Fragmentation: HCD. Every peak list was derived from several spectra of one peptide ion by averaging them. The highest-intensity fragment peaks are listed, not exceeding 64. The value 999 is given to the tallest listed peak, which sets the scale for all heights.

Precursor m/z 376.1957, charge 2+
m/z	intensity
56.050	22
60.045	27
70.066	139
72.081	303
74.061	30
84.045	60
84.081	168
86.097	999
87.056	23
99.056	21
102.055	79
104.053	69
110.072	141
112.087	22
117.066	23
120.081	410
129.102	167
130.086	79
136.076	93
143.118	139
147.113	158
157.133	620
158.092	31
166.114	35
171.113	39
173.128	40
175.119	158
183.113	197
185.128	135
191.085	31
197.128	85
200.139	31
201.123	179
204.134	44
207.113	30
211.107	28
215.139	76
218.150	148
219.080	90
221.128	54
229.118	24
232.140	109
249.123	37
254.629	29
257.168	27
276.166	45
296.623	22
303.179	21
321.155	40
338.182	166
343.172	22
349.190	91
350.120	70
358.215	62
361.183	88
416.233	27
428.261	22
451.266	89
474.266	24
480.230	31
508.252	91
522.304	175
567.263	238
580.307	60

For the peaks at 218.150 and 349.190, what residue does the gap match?
The step is 131.040; methionine (M) has residue mass 131.040 and matches it.

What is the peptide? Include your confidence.
ALSMMAK, 99%

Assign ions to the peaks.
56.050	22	?
60.045	27	immonium S
70.066	139	?
72.081	303	?
74.061	30	?
84.045	60	?
84.081	168	immonium K-NH3
86.097	999	immonium L/I
87.056	23	?
99.056	21	?
102.055	79	?
104.053	69	immonium M
110.072	141	?
112.087	22	?
117.066	23	?
120.081	410	?
129.102	167	y1-H2O
130.086	79	y1-NH3
136.076	93	?
143.118	139	?
147.113	158	y1
157.133	620	a2
158.092	31	?
166.114	35	?
171.113	39	?
173.128	40	?
175.119	158	?
183.113	197	?
185.128	135	b2
191.085	31	int SM-CO
197.128	85	?
200.139	31	y2-H2O
201.123	179	y2-NH3
204.134	44	?
207.113	30	?
211.107	28	?
215.139	76	?
218.150	148	y2
219.080	90	int SM
221.128	54	?
229.118	24	?
232.140	109	?
249.123	37	?
254.629	29	?
257.168	27	?
276.166	45	?
296.623	22	?
303.179	21	?
321.155	40	?
338.182	166	?
343.172	22	?
349.190	91	y3
350.120	70	int SMM
358.215	62	?
361.183	88	?
416.233	27	?
428.261	22	?
451.266	89	?
474.266	24	?
480.230	31	y4
508.252	91	?
522.304	175	?
567.263	238	y5
580.307	60	?

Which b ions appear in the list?
b2.

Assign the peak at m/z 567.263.
The ion y5 gives the peak at m/z 567.263; it corresponds to the last 5 residues (SMMAK), charge 1+.